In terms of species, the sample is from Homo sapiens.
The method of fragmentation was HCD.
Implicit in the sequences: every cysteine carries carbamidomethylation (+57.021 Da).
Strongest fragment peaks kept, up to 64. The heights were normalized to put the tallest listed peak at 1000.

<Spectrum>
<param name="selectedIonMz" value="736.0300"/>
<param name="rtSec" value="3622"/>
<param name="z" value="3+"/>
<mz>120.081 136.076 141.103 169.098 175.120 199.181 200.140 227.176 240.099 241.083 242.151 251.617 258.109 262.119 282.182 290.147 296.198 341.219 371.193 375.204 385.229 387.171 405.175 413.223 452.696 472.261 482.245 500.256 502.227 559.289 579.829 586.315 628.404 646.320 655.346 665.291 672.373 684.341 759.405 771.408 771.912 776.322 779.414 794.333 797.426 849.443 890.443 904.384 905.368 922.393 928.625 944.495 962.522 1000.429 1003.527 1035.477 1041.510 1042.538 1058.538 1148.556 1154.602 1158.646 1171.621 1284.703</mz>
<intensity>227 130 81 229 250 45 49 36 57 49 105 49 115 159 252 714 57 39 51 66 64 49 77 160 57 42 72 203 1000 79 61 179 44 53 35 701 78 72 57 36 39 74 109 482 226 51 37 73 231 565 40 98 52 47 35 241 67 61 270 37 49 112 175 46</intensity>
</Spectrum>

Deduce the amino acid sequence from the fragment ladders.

The precursor ion (m/z 736.0300, charge 3+) has a neutral mass of 2205.068 Da.

y series from the C-terminal end, starting value H2O + H+ (19.018):
y1 175.120: +156.102 = R
y2 290.147: +115.027 = D
y3 405.175: +115.028 = D
y4 502.227: +97.052 = P
y5 665.291: +163.064 = Y
y6 794.333: +129.042 = E
y7 922.393: +128.060 = Q
y8 1035.477: +113.084 = L/I
y9 1148.556: +113.079 = L/I
Delta (MH+ - last y): 1057.52 = a gap of unknown composition

b ions, from the N-terminus, starting at a proton (1.007):
b2 169.098: +168.091 = possibly A + P (order not shown)
b3 282.182: +113.084 = L/I
b4 413.223: +131.041 = M
b5 500.256: +87.033 = S
b7 684.341: +184.085 = possibly P + S (order not shown)
b8 797.426: +113.085 = L/I
b9 944.495: +147.069 = F
b10 1058.538: +114.043 = N
b11 1171.621: +113.083 = L/I
b12 1284.703: +113.082 = L/I

Partial sequence: [168.091]LMS[184.085]LFNLLQEYPDDR. L stands for leucine or isoleucine, which have the same mass.

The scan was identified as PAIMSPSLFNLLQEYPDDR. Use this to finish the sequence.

The gap of 168.091 is PA, calculated 168.090.
The gap of 184.085 is PS, calculated 184.085.
Its calculated mass is 2205.078 Da, and the precursor gives 2205.068.

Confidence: very likely
Fragment assignments:
120.08 → Imm-F
136.08 → Imm-Y
141.10 → a2
169.10 → b2
175.12 → y1
199.18 → int(LL-CO)
227.18 → int(LL)
240.10 → int(QE-H2O)
242.15 → int(LQ)
251.62 → y4^2
258.11 → int(QE)
262.12 → int(FN)
282.18 → b3
290.15 → y2
341.22 → int(NLL)
371.19 → int(LQE)
375.20 → int(LFN)
385.23 → a4
405.18 → y3
413.22 → b4
452.70 → y7-H2O^2
472.26 → a5
482.25 → b5-H2O
500.26 → b5
502.23 → y4
559.29 → int(PSLFN)
665.29 → y5
672.37 → int(PSLFNL)
684.34 → b7
776.32 → y6-H2O
779.41 → b8-H2O
794.33 → y6
797.43 → b8
904.38 → y7-H2O
905.37 → y7-NH3
922.39 → y7
944.50 → b9
1035.48 → y8
1041.51 → b10-NH3
1058.54 → b10
1148.56 → y9
1154.60 → b11-NH3
1171.62 → b11
1284.70 → b12